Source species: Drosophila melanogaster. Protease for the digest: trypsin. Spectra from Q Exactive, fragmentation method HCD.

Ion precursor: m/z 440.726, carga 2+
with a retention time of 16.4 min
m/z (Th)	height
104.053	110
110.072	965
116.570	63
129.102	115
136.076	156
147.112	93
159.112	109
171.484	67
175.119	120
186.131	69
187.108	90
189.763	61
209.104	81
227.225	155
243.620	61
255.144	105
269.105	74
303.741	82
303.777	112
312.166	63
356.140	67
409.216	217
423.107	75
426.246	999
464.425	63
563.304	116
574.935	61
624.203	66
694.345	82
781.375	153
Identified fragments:
mz,ion
175.119,y1
426.246,y4
563.304,y5
694.345,y6
781.375,y7
187.108,b2
255.144,y2-NH3
312.166,y3-NH3
409.216,y4-NH3
159.112,a2
269.105,int MH
356.140,int SMH
104.053,immonium M
110.072,immonium H
First choice: VSMHPGPR 0.99
Modified residues: none | Calculated mass: 879.4385 Da | Explained intensity: 70% | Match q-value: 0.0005 | Neutral mass: 879.437 Da